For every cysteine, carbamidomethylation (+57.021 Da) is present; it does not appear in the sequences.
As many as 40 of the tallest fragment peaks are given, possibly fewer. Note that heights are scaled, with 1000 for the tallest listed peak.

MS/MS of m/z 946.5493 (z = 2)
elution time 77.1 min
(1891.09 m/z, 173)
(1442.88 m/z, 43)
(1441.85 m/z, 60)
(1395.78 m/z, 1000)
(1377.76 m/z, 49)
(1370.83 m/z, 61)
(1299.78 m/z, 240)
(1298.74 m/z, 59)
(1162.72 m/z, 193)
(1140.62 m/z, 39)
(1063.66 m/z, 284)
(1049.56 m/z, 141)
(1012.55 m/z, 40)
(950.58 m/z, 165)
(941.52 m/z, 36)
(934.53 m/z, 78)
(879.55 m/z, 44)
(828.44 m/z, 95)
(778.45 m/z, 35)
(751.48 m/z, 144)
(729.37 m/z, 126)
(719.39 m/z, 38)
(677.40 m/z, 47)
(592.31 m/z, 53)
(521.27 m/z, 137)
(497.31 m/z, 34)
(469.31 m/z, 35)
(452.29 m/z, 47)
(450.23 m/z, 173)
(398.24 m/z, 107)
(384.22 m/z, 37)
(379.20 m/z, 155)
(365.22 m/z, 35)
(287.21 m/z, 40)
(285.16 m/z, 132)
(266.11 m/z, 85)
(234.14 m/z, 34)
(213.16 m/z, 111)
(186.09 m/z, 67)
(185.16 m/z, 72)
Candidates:
1. LVGQVPPAVQALTGVDISK (90%)
Modifications: none
Chemical formula: C85H146N22O26
Error: +3.3 ppm
Intensity explained: 38%
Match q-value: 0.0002
Annotation:
(1891.09 m/z, 173) unassigned
(1442.88 m/z, 43) unassigned
(1441.85 m/z, 60) unassigned
(1395.78 m/z, 1000) y14
(1377.76 m/z, 49) y14-H2O
(1370.83 m/z, 61) unassigned
(1299.78 m/z, 240) unassigned
(1298.74 m/z, 59) y13
(1162.72 m/z, 193) unassigned
(1140.62 m/z, 39) unassigned
(1063.66 m/z, 284) unassigned
(1049.56 m/z, 141) unassigned
(1012.55 m/z, 40) unassigned
(950.58 m/z, 165) unassigned
(941.52 m/z, 36) unassigned
(934.53 m/z, 78) unassigned
(879.55 m/z, 44) unassigned
(828.44 m/z, 95) unassigned
(778.45 m/z, 35) unassigned
(751.48 m/z, 144) unassigned
(729.37 m/z, 126) unassigned
(719.39 m/z, 38) y7
(677.40 m/z, 47) unassigned
(592.31 m/z, 53) unassigned
(521.27 m/z, 137) unassigned
(497.31 m/z, 34) b5
(469.31 m/z, 35) a5
(452.29 m/z, 47) unassigned
(450.23 m/z, 173) unassigned
(398.24 m/z, 107) b4
(384.22 m/z, 37) internal-VGQV
(379.20 m/z, 155) unassigned
(365.22 m/z, 35) internal-VPPA
(287.21 m/z, 40) unassigned
(285.16 m/z, 132) internal-VGQ
(266.11 m/z, 85) unassigned
(234.14 m/z, 34) y2
(213.16 m/z, 111) b2
(186.09 m/z, 67) unassigned
(185.16 m/z, 72) a2

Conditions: The origin of the sample is Apis mellifera. Enzyme used for proteolysis: trypsin. The experiment used Q Exactive as its mass spectrometer.